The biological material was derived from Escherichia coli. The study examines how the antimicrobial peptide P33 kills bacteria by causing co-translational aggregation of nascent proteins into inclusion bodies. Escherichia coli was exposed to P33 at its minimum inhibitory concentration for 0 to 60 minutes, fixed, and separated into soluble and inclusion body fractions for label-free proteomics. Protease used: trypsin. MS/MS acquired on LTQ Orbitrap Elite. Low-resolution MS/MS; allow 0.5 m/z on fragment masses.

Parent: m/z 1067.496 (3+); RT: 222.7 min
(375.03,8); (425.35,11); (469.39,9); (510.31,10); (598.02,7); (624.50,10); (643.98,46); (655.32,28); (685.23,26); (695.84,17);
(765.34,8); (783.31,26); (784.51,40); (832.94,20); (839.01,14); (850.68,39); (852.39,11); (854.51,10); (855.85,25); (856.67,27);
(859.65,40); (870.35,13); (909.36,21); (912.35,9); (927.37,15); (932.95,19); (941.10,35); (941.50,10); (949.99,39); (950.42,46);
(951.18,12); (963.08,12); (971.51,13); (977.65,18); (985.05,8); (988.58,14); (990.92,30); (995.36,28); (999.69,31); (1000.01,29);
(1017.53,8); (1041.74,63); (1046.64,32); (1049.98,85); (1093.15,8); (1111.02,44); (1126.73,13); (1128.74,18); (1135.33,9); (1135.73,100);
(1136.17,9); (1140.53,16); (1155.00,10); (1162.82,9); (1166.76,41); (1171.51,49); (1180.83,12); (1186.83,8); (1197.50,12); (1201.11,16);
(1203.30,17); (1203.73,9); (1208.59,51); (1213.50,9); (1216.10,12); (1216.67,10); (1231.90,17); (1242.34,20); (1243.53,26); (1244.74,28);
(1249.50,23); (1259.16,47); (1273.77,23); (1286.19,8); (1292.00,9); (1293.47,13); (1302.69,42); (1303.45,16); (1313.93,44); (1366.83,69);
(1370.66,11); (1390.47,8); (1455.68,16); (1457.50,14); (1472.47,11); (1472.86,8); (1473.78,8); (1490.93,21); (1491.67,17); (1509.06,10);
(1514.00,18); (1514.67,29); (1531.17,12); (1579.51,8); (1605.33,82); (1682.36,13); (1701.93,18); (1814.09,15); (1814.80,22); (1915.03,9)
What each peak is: {"469.39": "y(3)", "598.02": "y(4)", "643.98": "y(12) 2+", "655.32": "y(5)", "765.34": "y(7)-H2O", "783.31": "y(7)", "850.68": "b(14) 2+", "852.39": "b(7)-H2O", "855.85": "y(16) 2+", "870.35": "b(7)", "912.35": "y(8)", "950.42": "y(18) 2+", "995.36": "y(9)-H2O", "999.69": "y(19) 2+", "1017.53": "b(8)", "1136.17": "b(20)-H2O 2+", "1197.50": "y(11)-H2O", "1273.77": "b(23) 2+", "1302.69": "b(10)", "1366.83": "b(25) 2+", "1472.86": "b(12)-H2O", "1473.78": "b(12)-H2O M+1", "1514.00": "b(27) 2+", "1814.09": "b(15)", "1915.03": "b(16)"}
Interpretation: FFNEQGFFWVSTPLITASDTEGAGEM[+15.9949]FR [90%]
Formula: C147H206N34O45S | Calculated monoisotopic mass: 3199.4597 Da | Explained intensity: 24% | Protein: Asparagine--tRNA ligase (asnS, P58694) | Position in protein: 151-178 | Taxon: Escherichia coli | Observed mass: 3199.466 Da | Order not shown by the fragments: F1-F7, S11-T12, P13-L14, A17-T20, G22-A23, M26-F27